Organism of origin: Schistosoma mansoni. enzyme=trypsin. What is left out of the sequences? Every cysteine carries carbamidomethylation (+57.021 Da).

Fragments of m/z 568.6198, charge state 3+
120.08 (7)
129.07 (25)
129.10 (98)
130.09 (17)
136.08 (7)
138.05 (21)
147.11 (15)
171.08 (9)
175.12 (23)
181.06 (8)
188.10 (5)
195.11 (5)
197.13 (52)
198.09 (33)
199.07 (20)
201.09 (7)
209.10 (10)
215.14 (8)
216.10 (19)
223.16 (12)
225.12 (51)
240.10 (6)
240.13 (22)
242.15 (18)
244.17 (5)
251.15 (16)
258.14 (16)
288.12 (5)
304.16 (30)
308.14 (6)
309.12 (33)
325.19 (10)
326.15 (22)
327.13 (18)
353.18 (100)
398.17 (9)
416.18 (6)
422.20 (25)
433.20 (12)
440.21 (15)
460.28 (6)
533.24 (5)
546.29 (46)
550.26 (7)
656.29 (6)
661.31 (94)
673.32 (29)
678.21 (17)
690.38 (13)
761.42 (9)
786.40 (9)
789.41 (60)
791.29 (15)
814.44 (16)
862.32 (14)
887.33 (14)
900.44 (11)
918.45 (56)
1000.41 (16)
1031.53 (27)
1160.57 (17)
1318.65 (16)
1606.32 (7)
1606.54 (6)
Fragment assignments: {"y5": 661.31, "y6": 789.41, "y7": 918.45, "y4": 546.29, "y2": 304.16, "b6": 673.32, "y8": 1031.53, "y1": 175.12, "b2-H2O": 240.13, "y9": 1160.57, "y11": 1318.65, "b2": 258.14, "y3": 433.20, "y7-H2O": 900.44, "b7": 786.40, "b6-NH3": 656.29, "y3-NH3": 416.18, "int. SAE": 288.12}
Likeliest peptide: KEQSAEIEKDLEER (confidence 0.99)
PTMs: none
Elemental formula: C70H118N20O29
Mass error: +0.1 ppm
Intensity explained: 36%
Bonds covered: 11 of 13
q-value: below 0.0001
Protein: Tropomyosin-1 (A0A5K4FBW8)
Residues: 175-188
Species: Schistosoma mansoni
Observed mass: 1702.838 Da